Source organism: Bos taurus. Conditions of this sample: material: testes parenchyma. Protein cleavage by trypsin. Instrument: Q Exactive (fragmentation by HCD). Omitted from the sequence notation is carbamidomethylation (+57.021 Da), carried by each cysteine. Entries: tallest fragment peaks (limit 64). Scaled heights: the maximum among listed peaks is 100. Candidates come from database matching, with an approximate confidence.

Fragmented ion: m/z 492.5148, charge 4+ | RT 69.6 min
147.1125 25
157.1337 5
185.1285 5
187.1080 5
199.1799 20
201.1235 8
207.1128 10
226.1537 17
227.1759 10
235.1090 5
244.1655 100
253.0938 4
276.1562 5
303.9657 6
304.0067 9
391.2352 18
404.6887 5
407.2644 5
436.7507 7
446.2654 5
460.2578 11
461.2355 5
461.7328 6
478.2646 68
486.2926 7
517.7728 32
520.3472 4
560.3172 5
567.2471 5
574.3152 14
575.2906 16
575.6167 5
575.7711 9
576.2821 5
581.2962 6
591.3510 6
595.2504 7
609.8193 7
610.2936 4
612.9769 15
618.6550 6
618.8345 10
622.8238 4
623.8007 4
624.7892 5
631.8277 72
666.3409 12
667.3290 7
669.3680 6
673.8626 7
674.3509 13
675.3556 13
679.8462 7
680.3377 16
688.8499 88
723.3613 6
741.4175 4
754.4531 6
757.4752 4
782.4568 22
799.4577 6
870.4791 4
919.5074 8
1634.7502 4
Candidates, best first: {"IIDRNGIHDLDNISFPK": "99%"}
Elemental formula: C87H139N25O27; Calculated monoisotopic mass: 1966.0272 Da; Mass error: +1.5 ppm; Share of listed intensity explained: 72%; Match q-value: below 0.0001; Taxon: Bos taurus; Observed mass: 1966.030 Da; Order not fixed by the main ion series: D3-G6
Peak annotations:
147.1125: y1
199.1799: a2
201.1235: int. IS
207.1128: int. SF-28
226.1537: y2-18
227.1759: b2
235.1090: int. SF
244.1655: y2
253.0938: int. HD
391.2352: y3
460.2578: b8^2
461.2355: y4-17
478.2646: y4
517.7728: b9^2
574.3152: b10^2
575.2906: b15^3
591.3510: y5
618.6550: y16^3
622.8238: b11-18^2
631.8277: b11^2
669.3680: b6
679.8462: b12-18^2
680.3377: b12-17^2
688.8499: b12^2
754.4531: a7
782.4568: b7
919.5074: b8